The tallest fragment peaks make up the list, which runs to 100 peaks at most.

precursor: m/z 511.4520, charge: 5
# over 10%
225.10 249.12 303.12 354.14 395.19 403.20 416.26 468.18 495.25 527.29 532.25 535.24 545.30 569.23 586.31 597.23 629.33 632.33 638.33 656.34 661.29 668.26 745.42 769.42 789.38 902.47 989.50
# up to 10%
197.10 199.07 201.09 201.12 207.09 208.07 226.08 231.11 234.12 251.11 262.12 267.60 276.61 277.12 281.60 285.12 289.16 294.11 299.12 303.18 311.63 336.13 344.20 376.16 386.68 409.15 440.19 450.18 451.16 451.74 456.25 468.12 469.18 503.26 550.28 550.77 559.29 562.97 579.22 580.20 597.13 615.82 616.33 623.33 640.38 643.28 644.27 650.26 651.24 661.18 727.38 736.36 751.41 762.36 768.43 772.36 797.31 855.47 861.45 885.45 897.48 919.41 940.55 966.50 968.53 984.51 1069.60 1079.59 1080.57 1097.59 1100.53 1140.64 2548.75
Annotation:
- y(2) +NR, 289.16
- y(3) +N, 403.20
- y(4) +E, 532.25
- y(5) +E, 661.29
- y(6) +K, 789.38
- y(6)++, 395.19
- y(7) +L, 902.47
- y(7)++, 451.74
- y(8) +S, 989.50
- y(8)++, 495.25
- y(9)++ +Q, 559.29
- y(10)++ +I, 615.82
- y(15)+++, 586.31
- y(16)+++ +E, 629.33
- b(2) +SH, 225.10
- b(3) +E, 354.14
- b(4) +N, 468.18
- b(5) +E, 597.23
- b(5)++, 299.12
- b(6) +A, 668.26
- b(7) +E, 797.31
- y(5)-H2O, 643.28
- y(6)-NH3, 772.36
- y(6)-NH3++, 386.68
- y(7)-NH3, 885.45
- y(9)-NH3++, 550.77
- b(2)-H2O, 207.09
- b(3)-H2O, 336.13
- b(4)-H2O, 450.18
- b(4)-NH3, 451.16
- b(4)-NH3++, 226.08
- b(5)-H2O, 579.22
- b(5)-NH3, 580.20
- b(6)-H2O, 650.26
- b(6)-NH3, 651.24
- a(2), 197.10
- a(4), 440.19
- a(5), 569.23
- internal-EA, 201.09
- internal-SL, 201.12
- internal-LRGE, 456.25
Rank 1: SHENEAEALRGEIQSLKEENNR (confident)
PTMs: none
Molecular formula: C103H169N35O41
Monoisotopic mass: 2552.2215 Da
Mass error: +0.8 ppm
Intensity explained: 62%
Bonds covered: 15 of 21
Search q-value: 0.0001
Protein match: Unconventional myosin-Va (Myo5a, Q99104)
Location: 1332-1353
Precursor neutral mass: 2552.224 Da
Stretches of unproven order: S1-H2, A8-E12, N21-R22

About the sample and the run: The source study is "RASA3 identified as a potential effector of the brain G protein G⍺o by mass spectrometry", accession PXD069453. organism=Mus musculus. Conditions of this sample: material: whole brain lysate immunoprecipitate; treatment: control IgG IP; extract: gel plug in-gel tryptic digest. Peptides were generated by digestion with trypsin. Instrument = Q Exactive Plus; fragmentation = HCD.